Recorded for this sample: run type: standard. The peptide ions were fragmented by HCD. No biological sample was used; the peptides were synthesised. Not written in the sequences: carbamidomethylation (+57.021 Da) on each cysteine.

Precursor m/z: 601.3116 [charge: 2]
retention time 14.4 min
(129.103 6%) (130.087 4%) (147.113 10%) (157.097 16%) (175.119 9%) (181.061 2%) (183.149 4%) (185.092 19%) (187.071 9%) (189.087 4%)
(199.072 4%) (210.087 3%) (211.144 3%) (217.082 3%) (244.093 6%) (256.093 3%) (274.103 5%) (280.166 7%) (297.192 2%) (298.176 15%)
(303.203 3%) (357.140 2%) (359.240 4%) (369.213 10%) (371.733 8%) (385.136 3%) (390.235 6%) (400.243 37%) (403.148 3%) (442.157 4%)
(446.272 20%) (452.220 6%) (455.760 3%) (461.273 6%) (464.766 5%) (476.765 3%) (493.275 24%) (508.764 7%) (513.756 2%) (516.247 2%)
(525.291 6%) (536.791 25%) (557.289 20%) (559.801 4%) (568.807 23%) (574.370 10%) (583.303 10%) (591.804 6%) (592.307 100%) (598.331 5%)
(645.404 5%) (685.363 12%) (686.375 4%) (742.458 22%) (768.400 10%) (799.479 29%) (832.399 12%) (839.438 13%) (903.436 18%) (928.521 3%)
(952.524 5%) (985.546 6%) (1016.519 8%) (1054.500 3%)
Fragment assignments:
- 175.119: y1 +R
- 359.240: y3 +AL
- 446.272: y4 +S
- 574.370: y5 +K
- 645.404: y6 +A
- 742.458: y7 +P
- 371.733: y7²⁺
- 799.479: y8 +G
- 400.243: y8²⁺
- 928.521: y9 +E
- 464.766: y9²⁺
- 985.546: y10 +G
- 493.275: y10²⁺
- 536.791: y11²⁺ +S
- 217.082: b2 +ES
- 274.103: b3 +G
- 403.148: b4 +E
- 455.760: y9-H2O²⁺
- 199.072: b2-H2O
- 256.093: b3-H2O
- 385.136: b4-H2O
- 442.157: b5-H2O
- 189.087: a2
- 592.307: precursor-H2O²⁺
- 187.071: GE internal
- 244.093: GEG internal
- 297.192: PAK internal
Putative peptide: ESGEGPAKSALR (prob. 99%)
Modifications: none | Elemental formula: C49H84N16O19 | Calculated monoisotopic mass: 1200.6099 Da | Precursor error: -1.0 ppm | Measured neutral mass: 1200.609 Da | Order taken from the database: A10-L11